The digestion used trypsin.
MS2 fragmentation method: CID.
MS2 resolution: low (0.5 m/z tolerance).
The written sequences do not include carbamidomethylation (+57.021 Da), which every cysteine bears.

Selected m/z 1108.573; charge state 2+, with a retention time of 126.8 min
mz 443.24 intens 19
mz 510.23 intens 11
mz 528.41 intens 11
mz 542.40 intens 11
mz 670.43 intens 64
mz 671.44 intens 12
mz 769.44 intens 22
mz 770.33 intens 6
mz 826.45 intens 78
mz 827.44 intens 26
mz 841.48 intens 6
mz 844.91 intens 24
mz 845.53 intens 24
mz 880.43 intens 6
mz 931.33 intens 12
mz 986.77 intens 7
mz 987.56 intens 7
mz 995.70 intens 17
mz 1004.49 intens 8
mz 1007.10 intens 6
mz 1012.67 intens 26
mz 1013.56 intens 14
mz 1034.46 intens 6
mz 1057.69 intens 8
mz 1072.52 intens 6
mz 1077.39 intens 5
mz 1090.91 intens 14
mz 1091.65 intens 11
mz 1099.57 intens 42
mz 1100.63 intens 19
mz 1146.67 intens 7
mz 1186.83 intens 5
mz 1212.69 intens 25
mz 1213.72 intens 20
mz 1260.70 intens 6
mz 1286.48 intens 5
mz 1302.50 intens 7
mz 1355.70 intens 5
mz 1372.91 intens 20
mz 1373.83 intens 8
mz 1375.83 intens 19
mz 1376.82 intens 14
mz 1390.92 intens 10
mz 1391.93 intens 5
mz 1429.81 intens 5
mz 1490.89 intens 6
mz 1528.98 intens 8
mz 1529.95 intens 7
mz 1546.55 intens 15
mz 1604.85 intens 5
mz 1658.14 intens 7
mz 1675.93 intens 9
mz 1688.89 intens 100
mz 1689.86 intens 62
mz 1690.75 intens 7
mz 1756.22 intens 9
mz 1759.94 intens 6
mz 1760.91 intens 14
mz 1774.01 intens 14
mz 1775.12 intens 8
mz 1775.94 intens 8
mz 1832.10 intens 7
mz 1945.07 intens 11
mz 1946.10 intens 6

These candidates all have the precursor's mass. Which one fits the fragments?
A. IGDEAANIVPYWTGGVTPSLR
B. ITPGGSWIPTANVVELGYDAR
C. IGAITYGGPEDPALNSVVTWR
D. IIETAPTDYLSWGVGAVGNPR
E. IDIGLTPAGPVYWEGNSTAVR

Select D (IIETAPTDYLSWGVGAVGNPR).

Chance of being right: 0.99
What each peak is:
ion	m/z
y4	443.24
b5-H2O	510.23
b5	528.41
y5	542.40
y7	670.43
y7 M+1	671.44
y8	769.44
y8 M+1	770.33
y9	826.45
y9 M+1	827.44
b8	841.48
y16++	844.91
y17++	880.43
y18++	931.33
y19++	995.70
b9	1004.49
y10	1012.67
y10 M+1	1013.56
y12	1212.69
y12 M+1	1213.72
y13	1375.83
y13 M+1	1376.82
b13-H2O	1429.81
y14	1490.89
y16	1688.89
y16 M+1	1689.86
y17	1759.94
b17	1774.01
b17 M+1	1775.12
b19	1945.07
b19 M+1	1946.10